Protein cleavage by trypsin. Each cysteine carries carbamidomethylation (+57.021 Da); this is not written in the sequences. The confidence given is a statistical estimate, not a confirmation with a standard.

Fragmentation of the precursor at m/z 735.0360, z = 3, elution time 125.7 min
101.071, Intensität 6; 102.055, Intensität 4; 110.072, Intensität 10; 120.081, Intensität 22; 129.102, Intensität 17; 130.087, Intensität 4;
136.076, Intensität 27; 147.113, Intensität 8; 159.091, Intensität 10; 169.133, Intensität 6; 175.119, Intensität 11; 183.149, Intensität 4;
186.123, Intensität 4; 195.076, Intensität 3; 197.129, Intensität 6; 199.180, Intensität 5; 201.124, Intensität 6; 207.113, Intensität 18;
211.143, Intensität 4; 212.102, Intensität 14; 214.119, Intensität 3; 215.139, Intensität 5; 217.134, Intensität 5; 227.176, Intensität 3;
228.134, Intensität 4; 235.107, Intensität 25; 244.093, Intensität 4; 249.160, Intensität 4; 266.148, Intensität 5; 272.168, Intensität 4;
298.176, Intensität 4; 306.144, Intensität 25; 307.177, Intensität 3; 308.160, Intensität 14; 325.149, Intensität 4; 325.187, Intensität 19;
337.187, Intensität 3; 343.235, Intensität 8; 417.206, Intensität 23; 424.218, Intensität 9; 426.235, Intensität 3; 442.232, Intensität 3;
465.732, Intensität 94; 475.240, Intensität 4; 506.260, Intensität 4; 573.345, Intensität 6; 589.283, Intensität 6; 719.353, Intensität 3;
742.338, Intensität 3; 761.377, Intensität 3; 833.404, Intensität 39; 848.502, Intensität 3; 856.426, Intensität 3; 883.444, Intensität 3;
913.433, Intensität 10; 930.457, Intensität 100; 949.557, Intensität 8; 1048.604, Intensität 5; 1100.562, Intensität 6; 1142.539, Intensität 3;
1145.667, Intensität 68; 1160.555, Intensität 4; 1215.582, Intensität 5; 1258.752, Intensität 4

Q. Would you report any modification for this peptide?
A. Negative.

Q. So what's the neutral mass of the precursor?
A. 2202.086 Da, which is the difference m/z − 1.00728 multiplied by 3.

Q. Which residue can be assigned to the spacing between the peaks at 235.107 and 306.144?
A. Gap: 71.037 | Match: alanine (A) | Residue mass: 71.037

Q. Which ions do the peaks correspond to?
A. 930.457: y7; 465.732: y7(2+); 833.404: y6; 136.076: immonium Y; 306.144: b3; 235.107: b2; 417.206: y6(2+); 120.081: immonium F; 207.113: a2; 175.119: y1; 913.433: y7-17; 159.091: immonium W; 589.283: y4; 1100.562: y9; 201.124: int. IS; 101.071: immonium Q; 1215.582: y10; 228.134: int. VQ; 1160.555: b12; 298.176: int. PTV; 211.143: int. LP; 506.260: b5; 244.093: int. QD; 183.149: int. LP-28; 475.240: y3; 1142.539: b12-18; 426.235: int. PTVQ; 761.377: b8

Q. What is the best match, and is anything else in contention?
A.
* AYAISGPTVQDGLPPFNWNR [high]
Probable co-eluting peptide: NPLPVTLTNVVFR [z=2] - 212.102: b2; 325.187: b3; 848.502: y7; 1145.667: y10; 1258.752: y11